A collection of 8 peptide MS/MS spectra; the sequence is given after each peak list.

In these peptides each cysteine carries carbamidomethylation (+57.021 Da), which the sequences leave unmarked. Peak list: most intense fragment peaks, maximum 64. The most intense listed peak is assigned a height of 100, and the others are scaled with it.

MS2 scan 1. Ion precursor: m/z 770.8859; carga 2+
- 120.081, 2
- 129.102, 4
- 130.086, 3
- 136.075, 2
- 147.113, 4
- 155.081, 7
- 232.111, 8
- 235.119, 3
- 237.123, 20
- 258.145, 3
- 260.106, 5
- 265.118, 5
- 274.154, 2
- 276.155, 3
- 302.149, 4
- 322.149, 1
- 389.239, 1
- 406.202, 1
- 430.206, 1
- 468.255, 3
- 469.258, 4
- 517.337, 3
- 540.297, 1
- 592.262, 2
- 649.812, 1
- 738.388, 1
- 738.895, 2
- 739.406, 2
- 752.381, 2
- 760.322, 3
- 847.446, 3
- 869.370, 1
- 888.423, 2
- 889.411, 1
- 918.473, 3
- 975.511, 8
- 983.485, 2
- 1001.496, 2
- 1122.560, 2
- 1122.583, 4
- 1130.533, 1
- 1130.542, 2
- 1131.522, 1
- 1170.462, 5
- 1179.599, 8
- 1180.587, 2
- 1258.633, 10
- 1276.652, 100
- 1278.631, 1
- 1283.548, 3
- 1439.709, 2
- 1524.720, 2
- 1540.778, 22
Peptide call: TYPGFGANTDKIEK
Conf.: almost certain
PTMs: none
Mass error: +0.2 ppm
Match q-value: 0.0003
Measured neutral mass: 1539.757 Da
Stretches of unproven order: G6-A7, N8-D10
Fragment annotation: 120.081 is imm F, 129.102 is y1-H2O, 130.086 is y1-NH3, 136.075 is imm Y, 147.113 is y1, 155.081 is PG internal, 237.123 is a2, 258.145 is y2-H2O, 265.118 is b2, 276.155 is y2, 302.149 is PGF internal, 389.239 is y3, 430.206 is PGFGA internal, 517.337 is y4, 847.446 is y7, 975.511 is y9, 1122.583 is y10, 1179.599 is y11, 1258.633 is y12-H2O, 1276.652 is y12, 1439.709 is y13

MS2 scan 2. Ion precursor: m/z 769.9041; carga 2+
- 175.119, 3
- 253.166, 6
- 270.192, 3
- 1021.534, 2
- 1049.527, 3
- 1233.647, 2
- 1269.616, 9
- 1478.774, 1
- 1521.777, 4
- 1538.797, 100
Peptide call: IRPQSWSGHIAMR
Conf.: highly likely
PTMs: none
Mass error: +0.0 ppm
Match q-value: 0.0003
Measured neutral mass: 1537.794 Da
Stretches of unproven order: I1-R2, P3-H9, I10-A11
Fragment annotation: 175.119 is y1, 253.166 is b2-NH3, 270.192 is b2, 1021.534 is a9, 1049.527 is b9, 1233.647 is b11, 1269.616 is y11, 1538.797 is parent

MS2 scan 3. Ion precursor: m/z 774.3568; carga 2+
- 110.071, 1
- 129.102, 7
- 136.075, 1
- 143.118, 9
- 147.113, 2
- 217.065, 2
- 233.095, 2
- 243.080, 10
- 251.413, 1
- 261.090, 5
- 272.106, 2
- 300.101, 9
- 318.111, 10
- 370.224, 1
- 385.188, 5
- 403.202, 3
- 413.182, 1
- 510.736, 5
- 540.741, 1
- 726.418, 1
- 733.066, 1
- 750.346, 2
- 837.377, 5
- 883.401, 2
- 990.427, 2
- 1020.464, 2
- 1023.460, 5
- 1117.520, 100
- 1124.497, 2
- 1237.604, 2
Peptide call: EMGIPPEQSMETAK
Conf.: highly likely
PTMs: none
Mass error: -1.1 ppm
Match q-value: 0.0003
Measured neutral mass: 1546.699 Da
Stretches of unproven order: E1-M2, P6-A13
Fragment annotation: 129.102 is y1-H2O, 147.113 is y1, 233.095 is a2, 243.080 is b2-H2O, 261.090 is b2, 300.101 is b3-H2O, 318.111 is b3, 413.182 is b4-H2O, 510.736 is y9++, 1020.464 is y9, 1117.520 is y10

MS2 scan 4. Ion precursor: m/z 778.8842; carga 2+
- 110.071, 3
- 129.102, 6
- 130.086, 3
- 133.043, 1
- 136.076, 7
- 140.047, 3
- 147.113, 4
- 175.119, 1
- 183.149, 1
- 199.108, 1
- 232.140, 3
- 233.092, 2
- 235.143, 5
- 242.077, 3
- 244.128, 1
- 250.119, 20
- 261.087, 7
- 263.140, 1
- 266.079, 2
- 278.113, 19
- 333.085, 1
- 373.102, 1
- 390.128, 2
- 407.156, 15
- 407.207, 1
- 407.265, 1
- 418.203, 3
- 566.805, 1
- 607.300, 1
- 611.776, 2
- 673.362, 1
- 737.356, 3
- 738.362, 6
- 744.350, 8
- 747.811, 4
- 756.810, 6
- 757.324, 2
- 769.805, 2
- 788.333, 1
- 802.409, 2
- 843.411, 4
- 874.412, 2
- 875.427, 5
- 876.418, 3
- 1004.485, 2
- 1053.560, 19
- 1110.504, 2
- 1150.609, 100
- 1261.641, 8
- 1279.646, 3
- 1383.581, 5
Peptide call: NYEPPIVHEETTK
Conf.: almost certain
PTMs: none
Mass error: +1.3 ppm
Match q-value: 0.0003
Measured neutral mass: 1555.754 Da
Stretches of unproven order: N1-Y2, P5-I6, E9-T12
Fragment annotation: 110.071 is imm H, 129.102 is y1-H2O, 130.086 is y1-NH3, 136.076 is imm Y, 147.113 is y1, 250.119 is a2, 261.087 is b2-NH3, 278.113 is b2, 390.128 is b3-NH3, 407.156 is b3, 407.265 is PPIV internal, 566.805 is y10-H2O++, 607.300 is y5, 673.362 is PPIVHE internal, 744.350 is y6, 843.411 is y7, 1053.560 is y9, 1150.609 is y10, 1261.641 is y11-H2O, 1279.646 is y11

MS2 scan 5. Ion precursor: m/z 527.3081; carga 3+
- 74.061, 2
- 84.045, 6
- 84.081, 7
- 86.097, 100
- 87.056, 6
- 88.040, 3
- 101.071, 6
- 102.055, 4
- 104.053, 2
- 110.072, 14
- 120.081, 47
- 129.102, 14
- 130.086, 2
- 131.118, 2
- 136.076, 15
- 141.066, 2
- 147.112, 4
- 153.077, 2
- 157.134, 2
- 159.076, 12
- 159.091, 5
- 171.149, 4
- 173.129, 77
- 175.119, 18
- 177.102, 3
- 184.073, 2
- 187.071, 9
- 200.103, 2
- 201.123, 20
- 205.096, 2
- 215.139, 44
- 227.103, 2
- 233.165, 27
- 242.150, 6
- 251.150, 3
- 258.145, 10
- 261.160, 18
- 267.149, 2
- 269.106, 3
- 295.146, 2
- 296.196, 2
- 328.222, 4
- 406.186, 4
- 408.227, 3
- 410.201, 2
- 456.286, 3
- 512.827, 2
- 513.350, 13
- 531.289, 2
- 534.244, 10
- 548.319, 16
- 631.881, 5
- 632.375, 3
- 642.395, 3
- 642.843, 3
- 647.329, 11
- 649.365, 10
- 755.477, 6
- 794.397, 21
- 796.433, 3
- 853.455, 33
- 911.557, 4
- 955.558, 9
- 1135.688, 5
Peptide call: DALQQLGVIEPIKR
Conf.: almost certain
PTMs: none
Mass error: -4.3 ppm
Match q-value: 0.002
Measured neutral mass: 1578.902 Da
Stretches of unproven order: D1-A2, L3-Q5, G7-V8, P11-K13
Fragment annotation: 84.045 is imm E-H2O, 84.081 is imm K-NH3, 86.097 is imm L/I, 88.040 is a1, 101.071 is imm Q, 102.055 is imm E, 159.076 is a2, 175.119 is y1, 187.071 is b2, 410.201 is b4-H2O, 456.286 is y8++, 512.827 is y9++, 513.350 is y4, 631.881 is y11-H2O++, 632.375 is y11-NH3++, 642.395 is y5, 755.477 is y6, 911.557 is y8, 1135.688 is y10-NH3

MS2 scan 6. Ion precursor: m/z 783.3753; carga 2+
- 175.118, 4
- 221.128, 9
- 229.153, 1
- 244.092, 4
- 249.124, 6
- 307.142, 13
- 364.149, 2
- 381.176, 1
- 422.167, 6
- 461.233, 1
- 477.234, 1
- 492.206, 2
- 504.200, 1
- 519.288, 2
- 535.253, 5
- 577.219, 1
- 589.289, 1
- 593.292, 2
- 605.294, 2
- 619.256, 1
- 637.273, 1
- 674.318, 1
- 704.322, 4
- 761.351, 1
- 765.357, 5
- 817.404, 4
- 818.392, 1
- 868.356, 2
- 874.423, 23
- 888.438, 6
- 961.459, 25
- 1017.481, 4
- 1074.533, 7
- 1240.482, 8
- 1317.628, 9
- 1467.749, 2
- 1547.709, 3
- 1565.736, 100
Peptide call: TFDQLSPEESKER
Conf.: almost certain
PTMs: none
Mass error: -0.6 ppm
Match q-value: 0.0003
Measured neutral mass: 1564.736 Da
Stretches of unproven order: T1-F2, P7-E9, S10-E12
Fragment annotation: 175.118 is y1, 221.128 is a2, 249.124 is b2, 364.149 is b3, 492.206 is b4, 519.288 is y4, 593.292 is y10-NH3++, 605.294 is b5, 674.318 is b6-H2O, 874.423 is y7, 961.459 is y8, 1074.533 is y9, 1317.628 is y11, 1565.736 is parent

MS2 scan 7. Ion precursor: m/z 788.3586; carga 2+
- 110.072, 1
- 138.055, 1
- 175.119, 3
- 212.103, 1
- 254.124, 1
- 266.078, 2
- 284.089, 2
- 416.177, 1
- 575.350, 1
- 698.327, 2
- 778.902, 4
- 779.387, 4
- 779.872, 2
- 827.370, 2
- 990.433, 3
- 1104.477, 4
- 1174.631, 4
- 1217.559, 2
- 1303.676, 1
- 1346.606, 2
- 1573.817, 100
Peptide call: QTELNYEQMTYR
Conf.: highly likely
PTMs: none
Mass error: -0.5 ppm
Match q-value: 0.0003
Measured neutral mass: 1574.703 Da
Stretches of unproven order: Q1-T2, Q8-Y11
Fragment annotation: 175.119 is y1, 212.103 is b2-H2O, 698.327 is y5, 827.370 is y6, 990.433 is y7, 1104.477 is y8, 1217.559 is y9, 1346.606 is y10

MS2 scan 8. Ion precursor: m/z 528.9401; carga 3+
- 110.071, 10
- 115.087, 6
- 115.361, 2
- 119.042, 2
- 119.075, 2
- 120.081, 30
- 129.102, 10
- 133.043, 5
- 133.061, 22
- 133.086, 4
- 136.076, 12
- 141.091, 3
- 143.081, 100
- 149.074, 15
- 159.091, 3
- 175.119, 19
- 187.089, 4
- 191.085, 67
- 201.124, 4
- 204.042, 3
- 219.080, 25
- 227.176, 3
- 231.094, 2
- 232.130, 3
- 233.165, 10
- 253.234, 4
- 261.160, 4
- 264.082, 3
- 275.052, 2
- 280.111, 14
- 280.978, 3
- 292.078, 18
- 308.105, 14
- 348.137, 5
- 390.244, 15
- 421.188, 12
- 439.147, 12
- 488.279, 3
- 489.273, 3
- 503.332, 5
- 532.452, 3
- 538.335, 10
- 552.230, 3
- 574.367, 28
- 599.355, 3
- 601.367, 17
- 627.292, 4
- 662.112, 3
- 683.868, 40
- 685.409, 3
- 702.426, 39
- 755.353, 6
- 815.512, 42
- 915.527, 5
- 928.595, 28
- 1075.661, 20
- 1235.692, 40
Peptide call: SMMCFLLQALSKR
Conf.: almost certain
PTMs: only the fixed ones
Mass error: -0.1 ppm
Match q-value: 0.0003
Measured neutral mass: 1583.798 Da
Stretches of unproven order: S1-M2, S11-K12
Fragment annotation: 120.081 is imm F, 133.043 is imm C(cam), 175.119 is y1, 191.085 is a2, 201.124 is LS internal, 219.080 is b2, 227.176 is LL internal, 233.165 is FL-CO internal, 261.160 is FL internal, 264.082 is MC-CO internal, 280.111 is CF-CO internal, 292.078 is MC internal, 308.105 is CF internal, 390.244 is y3, 421.188 is CFL internal, 439.147 is MCF internal, 503.332 is y4, 538.335 is y9++, 552.230 is MCFL internal, 574.367 is y5, 683.868 is y11++, 702.426 is y6, 815.512 is y7, 928.595 is y8, 1075.661 is y9, 1235.692 is y10

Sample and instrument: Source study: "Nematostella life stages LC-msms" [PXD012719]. The sample originates from Nematostella vectensis. Proteins were cut into peptides with trypsin. Data acquired on Q Exactive. Note that fragments of known charge are reported as if singly charged.